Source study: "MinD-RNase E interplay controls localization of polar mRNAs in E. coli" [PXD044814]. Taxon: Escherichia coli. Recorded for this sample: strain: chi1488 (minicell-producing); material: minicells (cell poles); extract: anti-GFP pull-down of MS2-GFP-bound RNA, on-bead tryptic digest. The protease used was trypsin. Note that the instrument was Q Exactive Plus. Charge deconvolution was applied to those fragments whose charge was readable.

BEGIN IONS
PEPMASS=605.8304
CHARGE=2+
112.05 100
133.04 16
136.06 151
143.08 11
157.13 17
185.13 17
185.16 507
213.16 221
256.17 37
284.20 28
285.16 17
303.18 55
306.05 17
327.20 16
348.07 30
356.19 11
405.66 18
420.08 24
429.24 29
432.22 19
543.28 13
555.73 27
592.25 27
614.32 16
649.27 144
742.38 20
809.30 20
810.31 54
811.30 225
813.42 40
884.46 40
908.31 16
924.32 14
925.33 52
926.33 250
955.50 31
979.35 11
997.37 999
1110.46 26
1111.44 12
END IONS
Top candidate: AAIAAAQANPNAK (confidence 90%)
Elemental formula: C51H87N17O17
Calculated monoisotopic mass: 1209.6466 Da
Explained intensity: 7%
Cleavages seen: 8 of 12
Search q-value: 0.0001
Organism: Escherichia coli
Measured neutral mass: 1209.646 Da
Annotation:
ion	m/z
y9	884.46
y8	813.42
b3	256.17
y10	955.50
y4	429.24
y7	742.38
y6	614.32
b4	327.20
y5	543.28
b2	143.08